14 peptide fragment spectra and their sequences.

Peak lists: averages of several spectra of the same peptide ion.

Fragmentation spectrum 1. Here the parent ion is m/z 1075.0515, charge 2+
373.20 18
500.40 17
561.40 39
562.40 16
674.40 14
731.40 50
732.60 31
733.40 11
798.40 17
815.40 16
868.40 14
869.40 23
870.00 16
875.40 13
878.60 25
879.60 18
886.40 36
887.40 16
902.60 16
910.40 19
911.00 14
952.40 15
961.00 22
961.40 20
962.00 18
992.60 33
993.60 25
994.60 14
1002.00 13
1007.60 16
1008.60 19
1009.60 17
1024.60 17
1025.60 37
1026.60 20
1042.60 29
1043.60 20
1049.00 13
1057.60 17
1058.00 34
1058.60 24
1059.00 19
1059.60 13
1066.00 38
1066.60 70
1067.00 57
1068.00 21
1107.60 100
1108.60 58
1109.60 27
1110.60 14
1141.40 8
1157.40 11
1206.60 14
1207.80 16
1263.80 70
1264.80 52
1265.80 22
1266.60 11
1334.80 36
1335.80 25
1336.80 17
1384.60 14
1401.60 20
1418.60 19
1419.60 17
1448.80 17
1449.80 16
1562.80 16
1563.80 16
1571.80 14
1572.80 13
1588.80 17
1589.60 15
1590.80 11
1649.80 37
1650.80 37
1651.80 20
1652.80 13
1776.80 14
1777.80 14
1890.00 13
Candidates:
#1 DITAVSNNAGVDNFGLGMLLK, probability 0.99
Modifications: none | Formula: C93H153N25O31S | Bond coverage: 15 of 20
Peak annotations: 373.20 -> y3 or a4, 500.40 -> b5, 561.40 -> y5, 562.40 -> y5 isotope, 674.40 -> y6, 731.40 -> y7, 798.40 -> b8-NH3, 815.40 -> b8, 868.40 -> b9-H2O, 869.40 -> b9-NH3, 878.60 -> y8, 879.60 -> y8 isotope, 886.40 -> b9, 887.40 -> b9 isotope, 961.00 -> y19++, 992.60 -> y9, 993.60 -> y9 isotope, 1024.60 -> b11-H2O, 1042.60 -> b11, 1043.60 -> b11 isotope, 1066.00 -> prec-H2O++, 1067.00 -> prec-NH3++, 1107.60 -> y10, 1108.60 -> y10 isotope, 1206.60 -> y11, 1263.80 -> y12, 1264.80 -> y12 isotope, 1334.80 -> y13, 1335.80 -> y13 isotope, 1401.60 -> b14-NH3, 1418.60 -> b14, 1419.60 -> b14 isotope, 1448.80 -> y14, 1449.80 -> y14 isotope, 1562.80 -> y15, 1563.80 -> y15 isotope, 1571.80 -> b16-NH3, 1572.80 -> b16-NH3 isotope, 1588.80 -> b16, 1649.80 -> y16, 1650.80 -> y16 isotope, 1776.80 -> b18, 1777.80 -> b18 isotope, 1890.00 -> b19

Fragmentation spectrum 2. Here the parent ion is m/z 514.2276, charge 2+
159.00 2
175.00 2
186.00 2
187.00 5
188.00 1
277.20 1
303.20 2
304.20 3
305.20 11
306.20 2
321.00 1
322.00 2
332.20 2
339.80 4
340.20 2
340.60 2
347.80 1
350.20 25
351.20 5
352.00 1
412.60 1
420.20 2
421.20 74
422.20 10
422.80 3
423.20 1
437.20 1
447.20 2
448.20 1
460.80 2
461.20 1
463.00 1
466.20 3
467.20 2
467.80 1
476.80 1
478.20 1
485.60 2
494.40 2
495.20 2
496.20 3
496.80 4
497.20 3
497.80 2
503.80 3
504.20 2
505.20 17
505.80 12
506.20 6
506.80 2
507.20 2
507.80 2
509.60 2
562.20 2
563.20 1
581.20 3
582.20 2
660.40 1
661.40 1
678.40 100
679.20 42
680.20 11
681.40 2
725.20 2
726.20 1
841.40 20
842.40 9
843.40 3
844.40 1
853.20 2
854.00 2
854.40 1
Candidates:
#1 GEYPDYQR, probability 0.99
Modifications: none | Formula: C45H62N12O16 | Bond coverage: 6 of 7
Peak annotations: 187.00 -> b2, 303.20 -> y2, 322.00 -> a3, 339.80 -> y5++, 350.20 -> b3, 351.20 -> b3 isotope, 421.20 -> y6++, 466.20 -> y3, 505.20 -> prec-H2O++, 581.20 -> y4, 582.20 -> y4 isotope, 678.40 -> y5, 841.40 -> y6, 842.40 -> y6 isotope, 853.20 -> b7

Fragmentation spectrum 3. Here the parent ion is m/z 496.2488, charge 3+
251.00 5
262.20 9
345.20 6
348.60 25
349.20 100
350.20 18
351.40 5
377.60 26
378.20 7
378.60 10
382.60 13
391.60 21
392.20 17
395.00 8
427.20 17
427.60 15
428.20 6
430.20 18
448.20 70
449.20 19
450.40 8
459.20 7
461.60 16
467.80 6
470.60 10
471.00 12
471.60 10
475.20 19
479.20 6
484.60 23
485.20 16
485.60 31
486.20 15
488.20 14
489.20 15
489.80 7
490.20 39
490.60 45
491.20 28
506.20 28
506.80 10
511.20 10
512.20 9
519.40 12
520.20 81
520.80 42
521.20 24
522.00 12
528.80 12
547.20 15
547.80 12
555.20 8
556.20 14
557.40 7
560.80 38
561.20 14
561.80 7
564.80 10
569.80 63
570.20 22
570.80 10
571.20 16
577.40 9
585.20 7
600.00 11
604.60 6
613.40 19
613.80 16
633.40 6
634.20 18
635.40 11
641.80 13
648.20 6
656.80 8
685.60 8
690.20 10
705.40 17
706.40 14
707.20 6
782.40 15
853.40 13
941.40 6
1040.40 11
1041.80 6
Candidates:
#1 GM[Oxidation]EVHIVADAVSSR, probability 0.99
Modifications: oxidation on M2 | Formula: C61H103N19O22S | Bond coverage: 10 of 13 | Taxon: Danio rerio
Peak annotations: 262.20 -> y2, 349.20 -> y3, 350.20 -> y3 isotope, 391.60 -> b7++, 427.20 -> b8++, 430.20 -> y4-H2O, 448.20 -> y4, 449.20 -> y4 isotope, 459.20 -> y9++, 484.60 -> b9++, 490.60 -> prec-H2O+++, 519.40 -> y5, 520.20 -> b10++, 560.80 -> b11-H2O++, 569.80 -> b11++, 570.20 -> b5, 577.40 -> y11++, 613.40 -> b12++, 634.20 -> y6, 641.80 -> y12++, 656.80 -> b13++, 705.40 -> y7, 782.40 -> b7, 853.40 -> b8

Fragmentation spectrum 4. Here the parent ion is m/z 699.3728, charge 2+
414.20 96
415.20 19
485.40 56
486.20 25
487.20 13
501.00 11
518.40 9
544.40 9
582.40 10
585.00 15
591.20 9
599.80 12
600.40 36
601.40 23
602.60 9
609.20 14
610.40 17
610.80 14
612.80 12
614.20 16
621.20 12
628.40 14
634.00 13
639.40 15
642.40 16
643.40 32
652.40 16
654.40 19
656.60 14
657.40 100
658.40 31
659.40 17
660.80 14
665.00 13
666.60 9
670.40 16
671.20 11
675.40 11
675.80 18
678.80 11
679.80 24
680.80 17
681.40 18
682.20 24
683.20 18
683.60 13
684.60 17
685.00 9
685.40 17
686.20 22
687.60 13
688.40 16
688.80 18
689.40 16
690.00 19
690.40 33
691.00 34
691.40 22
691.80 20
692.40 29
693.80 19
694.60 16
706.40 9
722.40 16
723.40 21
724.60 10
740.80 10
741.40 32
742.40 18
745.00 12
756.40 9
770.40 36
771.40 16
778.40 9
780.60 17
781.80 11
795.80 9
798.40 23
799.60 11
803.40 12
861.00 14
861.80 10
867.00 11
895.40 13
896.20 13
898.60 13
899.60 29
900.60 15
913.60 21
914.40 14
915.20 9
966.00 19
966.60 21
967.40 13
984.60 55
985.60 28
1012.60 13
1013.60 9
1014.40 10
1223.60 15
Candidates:
#1 AGVASLELGDAPAAR, probability 0.99
Modifications: none | Formula: C59H100N18O21 | Bond coverage: 8 of 14
Peak annotations: 414.20 -> y4, 415.20 -> y4 isotope, 485.40 -> y5, 600.40 -> y6, 610.40 -> b7-H2O, 628.40 -> b7, 657.40 -> y7, 658.40 -> y7 isotope, 690.40 -> prec-H2O++, 741.40 -> b8, 742.40 -> b8 isotope, 770.40 -> y8, 771.40 -> y8 isotope, 798.40 -> b9, 799.60 -> b9 isotope, 899.60 -> y9, 900.60 -> y9 isotope, 913.60 -> b10, 914.40 -> b10 isotope, 966.60 -> b11-H2O, 967.40 -> b11-H2O isotope, 984.60 -> b11, 985.60 -> b11 isotope, 1012.60 -> y10, 1013.60 -> y10 isotope, 1223.60 -> b14

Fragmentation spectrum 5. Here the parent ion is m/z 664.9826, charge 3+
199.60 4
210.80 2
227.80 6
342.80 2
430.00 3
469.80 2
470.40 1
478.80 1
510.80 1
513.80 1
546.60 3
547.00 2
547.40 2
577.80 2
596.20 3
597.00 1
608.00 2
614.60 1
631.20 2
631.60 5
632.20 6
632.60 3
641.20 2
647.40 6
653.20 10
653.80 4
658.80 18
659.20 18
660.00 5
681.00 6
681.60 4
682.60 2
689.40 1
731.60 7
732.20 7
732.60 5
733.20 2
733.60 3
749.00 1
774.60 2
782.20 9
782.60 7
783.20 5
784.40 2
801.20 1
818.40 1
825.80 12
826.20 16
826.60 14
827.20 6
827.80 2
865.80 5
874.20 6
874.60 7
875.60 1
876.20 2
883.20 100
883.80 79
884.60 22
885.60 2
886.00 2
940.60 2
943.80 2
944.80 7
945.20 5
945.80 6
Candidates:
#1 NLDSTTVAVHENEIYC[Carbamidomethyl]K, probability 0.99
Modifications: carbamidomethylation on C16 | Formula: C84H133N23O31S | Bond coverage: 6 of 16
Peak annotations: 430.00 -> b4, 546.60 -> y8++, 596.20 -> y9++, 641.20 -> b12++, 659.20 -> prec-H2O+++, 782.20 -> y13++, 825.80 -> y14++, 883.20 -> y15++

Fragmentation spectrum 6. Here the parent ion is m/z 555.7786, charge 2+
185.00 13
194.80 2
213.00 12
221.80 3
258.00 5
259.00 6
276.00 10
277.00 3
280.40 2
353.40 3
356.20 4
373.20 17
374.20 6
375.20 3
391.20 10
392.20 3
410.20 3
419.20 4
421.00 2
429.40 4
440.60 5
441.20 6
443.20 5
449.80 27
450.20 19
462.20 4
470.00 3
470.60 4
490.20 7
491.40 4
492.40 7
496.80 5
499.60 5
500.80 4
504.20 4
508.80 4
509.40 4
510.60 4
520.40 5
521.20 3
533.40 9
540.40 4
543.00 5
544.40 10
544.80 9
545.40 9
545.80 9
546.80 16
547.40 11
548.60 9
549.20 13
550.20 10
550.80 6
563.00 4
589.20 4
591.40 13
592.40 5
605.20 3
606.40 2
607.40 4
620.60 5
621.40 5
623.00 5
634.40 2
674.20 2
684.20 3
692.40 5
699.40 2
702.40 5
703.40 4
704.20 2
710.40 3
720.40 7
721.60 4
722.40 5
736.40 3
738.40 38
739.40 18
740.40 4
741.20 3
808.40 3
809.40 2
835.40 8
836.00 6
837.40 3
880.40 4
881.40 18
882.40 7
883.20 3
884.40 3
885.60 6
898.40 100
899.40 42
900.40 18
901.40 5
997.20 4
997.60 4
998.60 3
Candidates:
#1 IVC[Carbamidomethyl]FTVDEK, probability 0.99
Modifications: carbamidomethylation on C3 | Formula: C49H79N11O16S | Bond coverage: 6 of 8
Peak annotations: 373.20 -> b3, 391.20 -> y3, 392.20 -> y3 isotope, 449.80 -> y7++, 546.80 -> prec-H2O++, 591.40 -> y5, 592.40 -> y5 isotope, 621.40 -> b5, 702.40 -> b6-H2O, 738.40 -> y6, 739.40 -> y6 isotope, 835.40 -> b7, 880.40 -> y7-H2O, 881.40 -> y7-NH3, 882.40 -> y7-NH3 isotope, 898.40 -> y7, 899.40 -> y7 isotope

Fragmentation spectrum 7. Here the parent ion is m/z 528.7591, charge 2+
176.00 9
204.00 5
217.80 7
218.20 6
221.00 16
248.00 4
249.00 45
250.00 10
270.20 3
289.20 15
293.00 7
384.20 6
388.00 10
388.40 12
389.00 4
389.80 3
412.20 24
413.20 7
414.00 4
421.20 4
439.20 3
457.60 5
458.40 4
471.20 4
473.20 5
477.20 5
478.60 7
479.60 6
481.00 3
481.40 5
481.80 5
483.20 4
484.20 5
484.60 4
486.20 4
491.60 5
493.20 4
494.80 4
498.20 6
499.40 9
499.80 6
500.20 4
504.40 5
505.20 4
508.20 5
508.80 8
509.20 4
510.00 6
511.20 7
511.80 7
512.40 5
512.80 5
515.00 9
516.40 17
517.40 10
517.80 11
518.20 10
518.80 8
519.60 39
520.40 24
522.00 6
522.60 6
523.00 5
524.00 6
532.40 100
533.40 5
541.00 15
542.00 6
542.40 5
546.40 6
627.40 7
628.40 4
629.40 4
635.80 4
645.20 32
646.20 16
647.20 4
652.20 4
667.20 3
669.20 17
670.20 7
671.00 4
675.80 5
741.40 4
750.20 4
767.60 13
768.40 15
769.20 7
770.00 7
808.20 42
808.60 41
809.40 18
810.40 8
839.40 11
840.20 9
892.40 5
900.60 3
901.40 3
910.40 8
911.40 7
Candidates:
#1 E[Glu->pyro-Glu]HYEQVAAK, probability 0.99
Modifications: cyclisation to pyroglutamate on E1 | Formula: C47H69N13O15 | Bond coverage: 7 of 8
Peak annotations: 218.20 -> y2, 221.00 -> a2, 249.00 -> b2, 289.20 -> y3, 384.20 -> a3, 388.40 -> y4, 412.20 -> b3, 413.20 -> b3 isotope, 516.40 -> y5, 519.60 -> prec-H2O++, 541.00 -> b4, 542.00 -> b4 isotope, 627.40 -> y6-H2O, 645.20 -> y6, 646.20 -> y6 isotope, 652.20 -> b5-NH3, 669.20 -> b5, 670.20 -> b5 isotope, 768.40 -> b6, 808.20 -> y7, 839.40 -> b7, 892.40 -> b8-H2O, 910.40 -> b8

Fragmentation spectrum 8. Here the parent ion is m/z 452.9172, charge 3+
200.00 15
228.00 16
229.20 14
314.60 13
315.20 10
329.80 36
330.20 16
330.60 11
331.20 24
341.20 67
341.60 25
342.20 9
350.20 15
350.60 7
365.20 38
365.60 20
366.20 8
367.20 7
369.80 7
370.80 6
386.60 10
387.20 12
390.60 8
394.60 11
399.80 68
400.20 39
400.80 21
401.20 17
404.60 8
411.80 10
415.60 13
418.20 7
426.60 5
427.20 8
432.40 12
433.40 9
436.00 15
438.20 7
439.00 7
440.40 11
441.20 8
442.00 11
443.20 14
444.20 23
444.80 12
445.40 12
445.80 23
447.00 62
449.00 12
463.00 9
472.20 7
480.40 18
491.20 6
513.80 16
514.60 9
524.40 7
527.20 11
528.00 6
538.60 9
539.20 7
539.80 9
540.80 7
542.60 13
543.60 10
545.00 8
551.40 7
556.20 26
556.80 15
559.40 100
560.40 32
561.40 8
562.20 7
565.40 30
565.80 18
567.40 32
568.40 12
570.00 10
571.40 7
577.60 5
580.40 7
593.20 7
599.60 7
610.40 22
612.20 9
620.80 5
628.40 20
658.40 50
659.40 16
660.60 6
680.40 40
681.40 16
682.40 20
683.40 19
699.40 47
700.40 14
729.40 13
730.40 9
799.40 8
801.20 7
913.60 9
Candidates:
#1 NLADLTAVDIPSK, probability 0.99
Modifications: none | Formula: C59H101N15O21 | Bond coverage: 5 of 12
Peak annotations: 329.80 -> y6++, 331.20 -> y3, 341.20 -> b7-H2O++, 350.20 -> b7++, 365.20 -> y7++, 399.80 -> b8++, 447.00 -> prec-H2O+++, 513.80 -> b10++, 559.40 -> y5, 560.40 -> y5 isotope, 565.40 -> y11++, 628.40 -> b6, 658.40 -> y6, 659.40 -> y6 isotope, 699.40 -> b7, 700.40 -> b7 isotope, 729.40 -> y7

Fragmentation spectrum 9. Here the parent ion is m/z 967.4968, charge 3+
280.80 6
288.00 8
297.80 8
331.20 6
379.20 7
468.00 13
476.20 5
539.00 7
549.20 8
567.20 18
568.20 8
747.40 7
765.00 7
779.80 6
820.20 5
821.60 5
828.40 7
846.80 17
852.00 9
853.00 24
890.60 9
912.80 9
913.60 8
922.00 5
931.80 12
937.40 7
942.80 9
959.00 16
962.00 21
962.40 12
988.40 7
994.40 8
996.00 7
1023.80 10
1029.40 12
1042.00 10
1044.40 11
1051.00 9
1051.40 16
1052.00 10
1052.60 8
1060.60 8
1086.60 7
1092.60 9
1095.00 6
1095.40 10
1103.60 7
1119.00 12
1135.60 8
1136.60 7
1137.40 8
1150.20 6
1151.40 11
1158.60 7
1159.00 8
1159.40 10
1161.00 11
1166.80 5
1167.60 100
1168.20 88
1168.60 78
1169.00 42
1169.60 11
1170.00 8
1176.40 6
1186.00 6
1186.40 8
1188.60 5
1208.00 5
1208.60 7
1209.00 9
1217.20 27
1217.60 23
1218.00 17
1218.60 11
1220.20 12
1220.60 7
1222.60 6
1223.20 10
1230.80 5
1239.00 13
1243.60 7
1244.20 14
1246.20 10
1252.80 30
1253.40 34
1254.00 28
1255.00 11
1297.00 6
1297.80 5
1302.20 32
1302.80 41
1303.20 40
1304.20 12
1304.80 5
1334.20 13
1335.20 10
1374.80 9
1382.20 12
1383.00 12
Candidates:
#1 HC[Carbamidomethyl]VAVPTC[Carbamidomethyl]PAELLRPIHETATEAISK, probability 0.99
Modifications: carbamidomethylation on C2 and carbamidomethylation on C8 | Formula: C125H206N36O39S2 | Bond coverage: 9 of 25
Peak annotations: 379.20 -> b3-H2O, 549.20 -> b5-H2O, 567.20 -> b5, 568.20 -> b5 isotope, 747.40 -> b7-H2O, 1086.60 -> y10, 1119.00 -> y20++, 1167.60 -> y21++, 1217.20 -> y22++, 1222.60 -> b11, 1252.80 -> y23++, 1302.20 -> y24++, 1334.20 -> b24++, 1382.20 -> y25++

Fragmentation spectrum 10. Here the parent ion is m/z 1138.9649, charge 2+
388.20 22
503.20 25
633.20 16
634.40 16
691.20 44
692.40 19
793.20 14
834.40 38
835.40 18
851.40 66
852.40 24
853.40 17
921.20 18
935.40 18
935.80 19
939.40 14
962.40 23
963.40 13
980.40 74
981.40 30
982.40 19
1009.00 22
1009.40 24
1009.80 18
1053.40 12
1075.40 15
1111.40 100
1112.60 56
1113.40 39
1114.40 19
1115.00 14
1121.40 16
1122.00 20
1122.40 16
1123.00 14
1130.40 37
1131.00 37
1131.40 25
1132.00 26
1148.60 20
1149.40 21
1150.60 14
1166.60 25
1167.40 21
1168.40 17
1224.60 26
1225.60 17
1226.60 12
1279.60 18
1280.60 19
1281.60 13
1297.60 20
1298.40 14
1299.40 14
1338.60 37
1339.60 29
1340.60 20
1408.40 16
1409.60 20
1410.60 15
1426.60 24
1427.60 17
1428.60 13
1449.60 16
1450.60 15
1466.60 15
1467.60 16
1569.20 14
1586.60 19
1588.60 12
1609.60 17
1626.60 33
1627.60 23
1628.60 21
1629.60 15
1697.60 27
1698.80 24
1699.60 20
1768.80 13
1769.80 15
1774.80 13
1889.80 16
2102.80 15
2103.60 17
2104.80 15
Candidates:
#1 MEFTAAC[Carbamidomethyl]QNIMEC[Carbamidomethyl]GMDNVR, probability 0.99
Modifications: carbamidomethylation on C7 and carbamidomethylation on C13 | Formula: C90H145N27O32S5 | Bond coverage: 15 of 18
Peak annotations: 388.20 -> y3, 503.20 -> y4, 633.20 -> b6-H2O, 691.20 -> y6, 793.20 -> b7-H2O, 834.40 -> y7-NH3, 835.40 -> y7-NH3 isotope, 851.40 -> y7, 852.40 -> y7 isotope, 935.40 -> y16++, 939.40 -> b8, 962.40 -> y8-H2O, 963.40 -> y8-H2O isotope, 980.40 -> y8, 981.40 -> y8 isotope, 1009.00 -> y17++, 1053.40 -> b9, 1111.40 -> y9, 1112.60 -> y9 isotope, 1130.40 -> prec-H2O++, 1148.60 -> b10-H2O, 1149.40 -> b10-NH3, 1150.60 -> b10-NH3 isotope, 1166.60 -> b10, 1167.40 -> b10 isotope, 1224.60 -> y10, 1225.60 -> y10 isotope, 1279.60 -> b11-H2O, 1280.60 -> b11-NH3, 1281.60 -> b11-NH3 isotope, 1297.60 -> b11, 1298.40 -> b11 isotope, 1338.60 -> y11, 1339.60 -> y11 isotope, 1409.60 -> b12-NH3, 1410.60 -> b12-NH3 isotope, 1426.60 -> b12, 1427.60 -> b12 isotope, 1449.60 -> y12-NH3, 1450.60 -> y12-NH3 isotope, 1466.60 -> y12, 1467.60 -> y12 isotope, 1586.60 -> b13, 1609.60 -> y13-NH3, 1626.60 -> y13, 1627.60 -> y13 isotope, 1697.60 -> y14, 1768.80 -> y15, 1769.80 -> y15 isotope, 1774.80 -> b15, 1889.80 -> b16, 2102.80 -> b18, 2103.60 -> b18 isotope

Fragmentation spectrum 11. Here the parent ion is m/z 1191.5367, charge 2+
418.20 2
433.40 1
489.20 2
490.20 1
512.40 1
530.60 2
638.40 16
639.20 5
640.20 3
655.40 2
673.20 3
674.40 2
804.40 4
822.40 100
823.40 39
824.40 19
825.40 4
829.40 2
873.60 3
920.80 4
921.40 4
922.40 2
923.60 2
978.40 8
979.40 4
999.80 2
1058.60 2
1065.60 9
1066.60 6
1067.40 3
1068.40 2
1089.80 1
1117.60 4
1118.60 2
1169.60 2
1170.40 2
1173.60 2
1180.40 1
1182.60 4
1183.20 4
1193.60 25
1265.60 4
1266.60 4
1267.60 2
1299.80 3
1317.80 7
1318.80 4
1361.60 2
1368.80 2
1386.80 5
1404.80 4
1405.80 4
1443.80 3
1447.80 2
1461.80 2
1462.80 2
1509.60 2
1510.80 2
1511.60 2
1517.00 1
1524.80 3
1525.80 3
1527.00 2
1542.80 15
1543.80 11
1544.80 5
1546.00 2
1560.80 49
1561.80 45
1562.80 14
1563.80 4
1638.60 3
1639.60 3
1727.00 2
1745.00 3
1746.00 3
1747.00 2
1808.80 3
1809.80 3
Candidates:
#1 FVDVLGLEDESLSGVPSPC[Carbamidomethyl]C[Carbamidomethyl]AM, probability 0.90
Modifications: carbamidomethylation on C19 and carbamidomethylation on C20 | Formula: C101H160N24O36S3 | Bond coverage: 8 of 21
Peak annotations: 638.40 -> y5, 804.40 -> y7-H2O, 822.40 -> y7, 823.40 -> y7 isotope, 873.60 -> b8, 921.40 -> y8, 922.40 -> y8 isotope, 978.40 -> y9, 979.40 -> y9 isotope, 1065.60 -> y10, 1066.60 -> y10 isotope, 1117.60 -> b10, 1118.60 -> b10 isotope, 1182.60 -> prec-H2O++, 1265.60 -> y12, 1266.60 -> y12 isotope, 1299.80 -> b12-H2O, 1317.80 -> b12, 1318.80 -> b12 isotope, 1386.80 -> b13-H2O, 1404.80 -> b13, 1405.80 -> b13 isotope, 1443.80 -> b14-H2O, 1461.80 -> b14, 1462.80 -> b14 isotope, 1509.60 -> y14, 1542.80 -> b15-H2O, 1543.80 -> b15-H2O isotope, 1560.80 -> b15, 1561.80 -> b15 isotope, 1745.00 -> b17, 1746.00 -> b17 isotope, 1808.80 -> y17, 1809.80 -> y17 isotope

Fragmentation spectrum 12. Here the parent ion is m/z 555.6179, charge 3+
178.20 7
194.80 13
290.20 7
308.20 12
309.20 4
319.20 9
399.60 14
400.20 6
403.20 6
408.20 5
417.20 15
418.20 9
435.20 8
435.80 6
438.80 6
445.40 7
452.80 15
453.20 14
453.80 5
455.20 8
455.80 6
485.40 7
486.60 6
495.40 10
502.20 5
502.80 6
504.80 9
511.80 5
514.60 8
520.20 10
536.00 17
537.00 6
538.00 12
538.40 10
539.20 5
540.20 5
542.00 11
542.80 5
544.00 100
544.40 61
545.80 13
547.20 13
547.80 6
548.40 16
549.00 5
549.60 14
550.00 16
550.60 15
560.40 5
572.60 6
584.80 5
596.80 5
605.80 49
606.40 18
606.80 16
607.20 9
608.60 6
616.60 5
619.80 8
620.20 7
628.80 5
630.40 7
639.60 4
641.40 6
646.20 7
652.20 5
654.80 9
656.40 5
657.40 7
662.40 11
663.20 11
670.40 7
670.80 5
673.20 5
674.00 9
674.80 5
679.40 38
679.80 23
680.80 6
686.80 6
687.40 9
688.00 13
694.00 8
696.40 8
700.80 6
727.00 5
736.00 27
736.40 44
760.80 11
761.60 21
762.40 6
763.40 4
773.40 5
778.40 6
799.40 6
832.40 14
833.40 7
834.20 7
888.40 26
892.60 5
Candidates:
#1 GHLFPSGHAVDLDTAK, probability 0.99
Modifications: none | Formula: C74H113N21O23 | Bond coverage: 9 of 15
Peak annotations: 308.20 -> b3, 319.20 -> y3, 452.80 -> b9++, 455.20 -> b4, 547.20 -> y5, 605.80 -> y12++, 662.40 -> y6, 674.00 -> b13++, 679.40 -> y13++, 696.40 -> b7, 736.00 -> y14++, 832.40 -> y8

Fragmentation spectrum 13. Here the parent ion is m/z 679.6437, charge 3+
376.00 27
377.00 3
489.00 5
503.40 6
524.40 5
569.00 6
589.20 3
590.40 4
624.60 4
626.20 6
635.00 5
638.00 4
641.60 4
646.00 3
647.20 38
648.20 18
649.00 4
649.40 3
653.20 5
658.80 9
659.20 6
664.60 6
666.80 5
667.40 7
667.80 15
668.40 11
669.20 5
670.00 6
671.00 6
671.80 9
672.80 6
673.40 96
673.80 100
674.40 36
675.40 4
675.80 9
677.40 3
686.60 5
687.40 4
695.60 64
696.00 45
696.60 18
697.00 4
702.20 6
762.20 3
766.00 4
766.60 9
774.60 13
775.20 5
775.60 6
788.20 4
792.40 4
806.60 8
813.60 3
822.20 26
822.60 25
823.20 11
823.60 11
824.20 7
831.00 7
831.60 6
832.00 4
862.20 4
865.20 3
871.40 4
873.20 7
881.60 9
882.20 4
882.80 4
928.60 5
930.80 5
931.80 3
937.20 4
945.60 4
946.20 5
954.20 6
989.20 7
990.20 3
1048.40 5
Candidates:
#1 C[Carbamidomethyl]QGIC[Carbamidomethyl]DQWDNLGTLTQK, probability 0.90
Modifications: carbamidomethylation on C1 and carbamidomethylation on C5 | Formula: C84H133N25O30S2 | Bond coverage: 5 of 16
Peak annotations: 376.00 -> y3, 377.00 -> y3 isotope, 647.20 -> y6, 648.20 -> y6 isotope, 673.80 -> prec-H2O+++, 695.60 -> b11++, 774.60 -> b13++, 822.20 -> b14-H2O++, 862.20 -> b7, 881.60 -> b15++

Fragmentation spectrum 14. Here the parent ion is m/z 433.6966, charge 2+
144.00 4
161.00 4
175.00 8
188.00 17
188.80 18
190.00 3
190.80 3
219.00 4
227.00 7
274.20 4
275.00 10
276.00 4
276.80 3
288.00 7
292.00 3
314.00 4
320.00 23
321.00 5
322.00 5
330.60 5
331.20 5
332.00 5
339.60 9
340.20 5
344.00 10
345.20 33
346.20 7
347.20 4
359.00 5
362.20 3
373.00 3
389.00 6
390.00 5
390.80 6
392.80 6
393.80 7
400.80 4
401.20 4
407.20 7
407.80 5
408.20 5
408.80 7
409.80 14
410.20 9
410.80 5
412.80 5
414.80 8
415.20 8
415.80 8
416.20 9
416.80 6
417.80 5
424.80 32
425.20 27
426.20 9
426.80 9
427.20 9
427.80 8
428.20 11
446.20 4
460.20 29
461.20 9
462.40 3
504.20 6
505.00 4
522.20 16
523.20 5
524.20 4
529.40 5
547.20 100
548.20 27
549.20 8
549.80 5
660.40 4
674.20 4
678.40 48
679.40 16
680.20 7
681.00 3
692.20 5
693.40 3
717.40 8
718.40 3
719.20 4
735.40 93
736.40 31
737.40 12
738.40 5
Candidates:
#1 MGMSDGIR, probability 0.99
Modifications: none | Formula: C33H59N11O12S2 | Bond coverage: 6 of 7
Peak annotations: 161.00 -> a2, 175.00 -> y1, 188.80 -> b2, 292.00 -> a3, 320.00 -> b3, 339.60 -> y6++, 345.20 -> y3, 407.20 -> b4, 424.80 -> prec-H2O++, 460.20 -> y4, 461.20 -> y4 isotope, 504.20 -> b5-H2O, 522.20 -> b5, 523.20 -> b5 isotope, 547.20 -> y5, 548.20 -> y5 isotope, 674.20 -> b7-H2O, 678.40 -> y6, 679.40 -> y6 isotope, 692.20 -> b7, 717.40 -> y7-H2O, 718.40 -> y7-H2O isotope, 735.40 -> y7, 736.40 -> y7 isotope

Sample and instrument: Organism of origin: Danio rerio. For these spectra the fragmentation method was CID. Fragments were measured at unit resolution, so match them within 0.5 m/z.